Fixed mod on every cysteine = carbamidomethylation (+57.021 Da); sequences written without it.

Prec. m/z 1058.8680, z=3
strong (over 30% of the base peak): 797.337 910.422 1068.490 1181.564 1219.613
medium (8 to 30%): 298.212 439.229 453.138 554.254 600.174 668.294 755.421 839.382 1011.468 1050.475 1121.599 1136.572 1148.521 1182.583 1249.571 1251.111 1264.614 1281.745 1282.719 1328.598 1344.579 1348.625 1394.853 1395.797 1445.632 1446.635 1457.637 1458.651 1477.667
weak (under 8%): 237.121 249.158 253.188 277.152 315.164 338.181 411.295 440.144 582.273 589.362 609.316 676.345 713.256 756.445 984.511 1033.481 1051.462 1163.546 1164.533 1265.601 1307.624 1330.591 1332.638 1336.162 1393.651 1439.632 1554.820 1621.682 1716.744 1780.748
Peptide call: LAIITNELGKEVLCYEM(ox)LGTIENDTYR
Match confidence: 0.90
Monoisotopic mass: 3173.5625 Da
Precursor error: +6.2 ppm
Matched intensity: 59%
Protein match: Spore membrane component (BATR1942_09340, A0ABM5LYI6)
Observed mass: 3173.582 Da
Marked peaks: {"298.212": "b3", "315.164": "internal GKE", "338.181": "y2", "411.295": "b4", "439.229": "y3", "440.144": "internal YEM(ox)", "453.138": "internal CYE", "554.254": "y4", "600.174": "internal CYEM(ox)", "668.294": "y5", "755.421": "b7", "797.337": "y6", "910.422": "y7", "1011.468": "y8", "1050.475": "y9-H2O", "1051.462": "y9-NH3", "1068.490": "y9", "1163.546": "y10-H2O", "1164.533": "y10-NH3", "1181.564": "y10", "1264.614": "y11-CH4SO", "1281.745": "b12", "1328.598": "y11", "1393.651": "y12-CH4SO", "1439.632": "y12-H2O", "1457.637": "y12", "1458.651": "y12 M+1", "1554.820": "b14", "1716.744": "y14-CH4SO", "1780.748": "y14"}

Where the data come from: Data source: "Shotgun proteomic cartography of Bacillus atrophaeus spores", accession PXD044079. Sample species: Bacillus atrophaeus ATCC 9372. Sample conditions: strain: ATCC 9372; material: spores; extract: SDS-PAGE single band, trypsin digest. Digestion protease: trypsin. MS/MS acquired on Q Exactive HF.